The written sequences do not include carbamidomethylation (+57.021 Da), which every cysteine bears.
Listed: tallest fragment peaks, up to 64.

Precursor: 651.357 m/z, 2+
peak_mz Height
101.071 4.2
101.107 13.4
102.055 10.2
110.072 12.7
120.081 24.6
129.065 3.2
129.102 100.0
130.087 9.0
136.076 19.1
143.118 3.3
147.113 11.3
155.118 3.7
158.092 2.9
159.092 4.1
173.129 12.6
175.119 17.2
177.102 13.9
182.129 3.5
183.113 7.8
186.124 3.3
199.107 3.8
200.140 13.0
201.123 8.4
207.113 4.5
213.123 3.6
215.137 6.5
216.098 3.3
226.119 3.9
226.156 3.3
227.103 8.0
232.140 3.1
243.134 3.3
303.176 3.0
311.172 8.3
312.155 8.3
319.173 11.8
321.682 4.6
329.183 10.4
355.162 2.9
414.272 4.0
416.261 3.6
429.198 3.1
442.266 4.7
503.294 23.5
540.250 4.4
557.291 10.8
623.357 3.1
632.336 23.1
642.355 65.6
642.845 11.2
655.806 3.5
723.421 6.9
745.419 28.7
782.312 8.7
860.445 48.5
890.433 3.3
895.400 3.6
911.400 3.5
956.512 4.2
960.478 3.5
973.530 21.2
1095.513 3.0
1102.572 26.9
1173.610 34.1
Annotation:
| m/z | ion |
|---|---|
| 101.107 | a(1) |
| 102.055 | immonium E |
| 158.092 | y(1)-NH3 |
| 173.129 | int. IS-CO |
| 175.119 | y(1) |
| 182.129 | b(2)-H2O |
| 183.113 | b(2)-NH3 |
| 200.140 | b(2) |
| 201.123 | int. IS |
| 215.137 | int. EI-CO |
| 232.140 | y(2) |
| 243.134 | int. EI |
| 311.172 | b(3)-H2O |
| 312.155 | b(3)-NH3 |
| 319.173 | y(3) |
| 329.183 | b(3) |
| 414.272 | a(4) |
| 429.198 | int. AEID |
| 442.266 | b(4) |
| 503.294 | y(5) |
| 557.291 | b(5) |
| 632.336 | y(6) |
| 642.355 | parent-H2O^2 |
| 642.845 | parent-NH3^2 |
| 745.419 | y(7) |
| 860.445 | y(8) |
| 956.512 | y(9)-NH3 |
| 973.530 | y(9) |
| 1102.572 | y(10) |
| 1173.610 | y(11) |
What it could be:
1. KAEIDIEAISGR, confident
Modified residues: none; Formula: C55H96N16O20; Calculated mass: 1300.6987 Da; From protein: Chromodomain-helicase-DNA-binding protein 9 (CHD9, Q3L8U1); Residues the ladder does not order: A8-I9

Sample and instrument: The sample originates from Homo sapiens. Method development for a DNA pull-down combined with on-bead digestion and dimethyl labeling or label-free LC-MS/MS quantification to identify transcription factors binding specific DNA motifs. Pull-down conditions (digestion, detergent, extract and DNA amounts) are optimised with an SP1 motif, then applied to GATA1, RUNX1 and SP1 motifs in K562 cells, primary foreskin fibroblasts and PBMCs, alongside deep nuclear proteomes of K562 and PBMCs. Recorded for this sample: method: label-free. Proteins were cut into peptides with trypsin. The spectra were recorded with HCD fragmentation.